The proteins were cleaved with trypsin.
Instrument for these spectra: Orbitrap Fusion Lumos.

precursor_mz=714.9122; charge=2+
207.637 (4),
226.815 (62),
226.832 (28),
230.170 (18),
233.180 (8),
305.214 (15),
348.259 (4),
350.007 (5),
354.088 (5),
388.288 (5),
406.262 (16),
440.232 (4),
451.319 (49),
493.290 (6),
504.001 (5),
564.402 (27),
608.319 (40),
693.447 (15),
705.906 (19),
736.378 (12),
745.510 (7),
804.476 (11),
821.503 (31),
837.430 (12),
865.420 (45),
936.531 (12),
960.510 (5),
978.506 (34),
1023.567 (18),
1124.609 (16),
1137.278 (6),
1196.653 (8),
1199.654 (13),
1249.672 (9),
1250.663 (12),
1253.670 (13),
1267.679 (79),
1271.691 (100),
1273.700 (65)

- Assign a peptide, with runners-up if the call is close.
  [TMTpro]-TSDQELK[TMTpro]
Estimated confidence: 0.99
Not ruled out: none

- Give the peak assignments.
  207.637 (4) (unknown),
226.815 (62) (unknown),
226.832 (28) (unknown),
230.170 (18) (unknown),
233.180 (8) (unknown),
305.214 (15) (tag ion),
348.259 (4) (unknown),
350.007 (5) (unknown),
354.088 (5) (unknown),
388.288 (5) (unknown),
406.262 (16) (b1),
440.232 (4) (unknown),
451.319 (49) (y1),
493.290 (6) (b2),
504.001 (5) (unknown),
564.402 (27) (y2),
608.319 (40) (b3),
693.447 (15) (y3),
705.906 (19) (precursor-H2O^2),
736.378 (12) (b4),
745.510 (7) (unknown),
804.476 (11) (y4-NH3),
821.503 (31) (y4),
837.430 (12) (a5),
865.420 (45) (b5),
936.531 (12) (y5),
960.510 (5) (unknown),
978.506 (34) (b6),
1023.567 (18) (y6),
1124.609 (16) (unknown),
1137.278 (6) (unknown),
1196.653 (8) (unknown),
1199.654 (13) (unknown),
1249.672 (9) (unknown),
1250.663 (12) (unknown),
1253.670 (13) (unknown),
1267.679 (79) (unknown),
1271.691 (100) (unknown),
1273.700 (65) (unknown)